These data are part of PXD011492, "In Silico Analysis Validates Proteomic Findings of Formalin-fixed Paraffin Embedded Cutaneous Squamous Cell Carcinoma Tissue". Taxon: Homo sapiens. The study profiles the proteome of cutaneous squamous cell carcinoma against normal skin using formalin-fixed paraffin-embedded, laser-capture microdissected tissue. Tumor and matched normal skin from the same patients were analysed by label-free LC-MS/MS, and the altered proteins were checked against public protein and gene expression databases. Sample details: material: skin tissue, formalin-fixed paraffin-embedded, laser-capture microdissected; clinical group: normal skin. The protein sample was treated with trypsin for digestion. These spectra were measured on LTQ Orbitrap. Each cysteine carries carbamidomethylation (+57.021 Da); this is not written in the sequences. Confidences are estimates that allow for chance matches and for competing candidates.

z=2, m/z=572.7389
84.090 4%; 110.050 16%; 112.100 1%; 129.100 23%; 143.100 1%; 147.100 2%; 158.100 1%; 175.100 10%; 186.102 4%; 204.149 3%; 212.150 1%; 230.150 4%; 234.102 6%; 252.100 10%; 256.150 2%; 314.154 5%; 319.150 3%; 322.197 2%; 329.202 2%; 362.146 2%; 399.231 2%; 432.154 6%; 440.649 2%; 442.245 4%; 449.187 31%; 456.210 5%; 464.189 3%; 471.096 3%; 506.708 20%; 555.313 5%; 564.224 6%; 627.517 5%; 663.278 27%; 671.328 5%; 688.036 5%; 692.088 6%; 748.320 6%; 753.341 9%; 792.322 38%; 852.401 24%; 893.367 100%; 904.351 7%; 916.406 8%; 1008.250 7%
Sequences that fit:
#1 GGHTEVDNCR [99%]
Mods: only the fixed ones | Molecular formula: C43H69N17O18S | Calculated mass: 1143.4727 Da | Mass error: -8.3 ppm | Explained intensity: 51% | Cleavages seen: 4 of 9 | Measured neutral mass: 1143.463 Da
Annotation: 449.19 y3; 506.71 y8-H2O^2+; 564.22 precursor-NH3^2+; 663.28 y5; 792.32 y6; 893.37 y7